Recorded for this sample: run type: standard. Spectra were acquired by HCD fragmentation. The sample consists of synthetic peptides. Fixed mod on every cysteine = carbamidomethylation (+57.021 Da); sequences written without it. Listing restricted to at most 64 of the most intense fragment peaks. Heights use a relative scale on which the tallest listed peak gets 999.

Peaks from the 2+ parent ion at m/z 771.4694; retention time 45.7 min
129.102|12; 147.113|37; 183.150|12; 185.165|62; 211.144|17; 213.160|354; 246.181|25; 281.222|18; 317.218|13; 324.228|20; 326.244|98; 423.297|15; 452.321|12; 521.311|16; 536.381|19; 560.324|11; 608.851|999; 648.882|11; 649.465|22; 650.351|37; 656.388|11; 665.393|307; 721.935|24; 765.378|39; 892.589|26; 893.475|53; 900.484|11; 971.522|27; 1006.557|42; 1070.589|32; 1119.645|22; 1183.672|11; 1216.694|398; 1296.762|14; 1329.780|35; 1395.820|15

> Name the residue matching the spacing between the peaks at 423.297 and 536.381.
The two peaks differ by 113.084; this matches leucine or isoleucine (L/I), residue mass 113.084.

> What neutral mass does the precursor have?
1540.924 Da, which is the difference m/z − 1.00728 multiplied by 2.

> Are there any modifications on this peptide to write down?
Modifications to report: none.

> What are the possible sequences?
  VIIPLLKDEGFAVK - 0.99

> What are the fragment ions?
608.851 = y11²⁺, 1216.694 = y11, 213.160 = b2, 665.393 = y12²⁺, 326.244 = b3, 185.165 = a2, 893.475 = y8, 1006.557 = y9, 765.378 = y7, 147.113 = y1, 650.351 = y6, 1329.780 = y12, 892.589 = b8, 246.181 = y2, 721.935 = y13²⁺, 649.465 = b6, 1119.645 = y10, 324.228 = int IIP, 536.381 = b5, 211.144 = int IP, 521.311 = y5, 423.297 = b4, 1395.820 = b13, 1296.762 = b12, 317.218 = y3, 129.102 = y1-H2O, 452.321 = int PLLK, 183.150 = int IP-CO, 656.388 = y12-H2O²⁺, 560.324 = y10²⁺, 648.882 = b12²⁺

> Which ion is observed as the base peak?
m/z 608.851, ion y11²⁺, the last 11 residues (PLLKDEGFAVK), charge 2+.

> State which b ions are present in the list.
b2, b3, b4, b5, b6, b8, b12 and b13.

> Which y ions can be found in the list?
y1, y2, y3, y5, y6, y7, y8, y9, y10, y11, y12 and y13.